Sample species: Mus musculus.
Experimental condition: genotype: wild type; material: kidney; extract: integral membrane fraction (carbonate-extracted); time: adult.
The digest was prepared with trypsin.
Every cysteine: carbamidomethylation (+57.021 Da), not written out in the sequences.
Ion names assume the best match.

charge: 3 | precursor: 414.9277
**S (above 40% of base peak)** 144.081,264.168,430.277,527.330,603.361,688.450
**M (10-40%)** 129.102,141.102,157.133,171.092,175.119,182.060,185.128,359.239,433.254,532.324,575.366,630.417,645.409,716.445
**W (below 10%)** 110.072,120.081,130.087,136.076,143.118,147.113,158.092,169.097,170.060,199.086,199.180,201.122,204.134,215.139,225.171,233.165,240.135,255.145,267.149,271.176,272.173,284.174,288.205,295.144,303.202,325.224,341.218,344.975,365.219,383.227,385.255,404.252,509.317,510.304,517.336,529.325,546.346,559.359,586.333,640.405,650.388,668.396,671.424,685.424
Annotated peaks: 175.119 y1 +R; 288.205 y2 +L; 359.239 y3 +A; 430.277 y4 +A; 527.330 y5 +P; 264.168 y5^2+; 433.254 b3 +RLY; 603.361 b5 +LG; 716.445 b6 +L; 158.092 y1-NH3; 271.176 y2-NH3; 510.304 y5-NH3; 586.333 b5-NH3; 575.366 a5; 688.450 a6; 141.102 internal PA-CO; 157.133 internal AL-CO; 169.097 internal PA; 185.128 internal AL; 240.135 internal PAA; 136.076 imm. Y
Ranking:
1. RLYLGLPAALR, probability 75%
2. RIYLGLPAALR, probability 25%
Precursor neutral mass: 1241.761 Da